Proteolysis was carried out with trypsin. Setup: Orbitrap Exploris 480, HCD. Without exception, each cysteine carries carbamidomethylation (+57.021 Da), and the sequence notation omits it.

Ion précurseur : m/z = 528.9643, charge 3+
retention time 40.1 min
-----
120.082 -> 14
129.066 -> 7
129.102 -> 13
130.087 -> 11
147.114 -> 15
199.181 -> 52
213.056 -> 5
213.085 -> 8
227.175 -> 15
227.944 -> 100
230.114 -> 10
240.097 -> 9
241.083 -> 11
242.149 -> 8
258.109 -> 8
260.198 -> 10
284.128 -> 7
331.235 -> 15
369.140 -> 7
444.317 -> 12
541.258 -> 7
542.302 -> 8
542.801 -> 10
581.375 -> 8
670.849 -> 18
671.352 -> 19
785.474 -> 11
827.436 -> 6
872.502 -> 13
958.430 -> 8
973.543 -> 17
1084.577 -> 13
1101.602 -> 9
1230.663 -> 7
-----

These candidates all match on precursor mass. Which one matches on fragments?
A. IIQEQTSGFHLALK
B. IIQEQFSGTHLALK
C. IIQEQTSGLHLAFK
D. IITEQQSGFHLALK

Choice A, IIQEQTSGFHLALK.

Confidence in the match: 0.99
Annotation:
| m/z | ion |
|---|---|
| 199.181 | a2 |
| 671.352 | y12-NH3++ |
| 670.849 | y12-H2O++ |
| 973.543 | y9 |
| 331.235 | y3 |
| 147.114 | y1 |
| 227.175 | b2 |
| 120.082 | Imm-F |
| 872.502 | y8 |
| 129.102 | y1-H2O |
| 1084.577 | y10-NH3 |
| 444.317 | y4 |
| 785.474 | y7 |
| 130.087 | y1-NH3 |
| 230.114 | int. QT |
| 542.801 | y10-NH3++ |
| 260.198 | y2 |
| 1101.602 | y10 |
| 240.097 | int. QE-H2O |
| 542.302 | y10-H2O++ |
| 242.149 | int. IQ |
| 258.109 | int. QE |
| 581.375 | y5 |
| 1230.663 | y11 |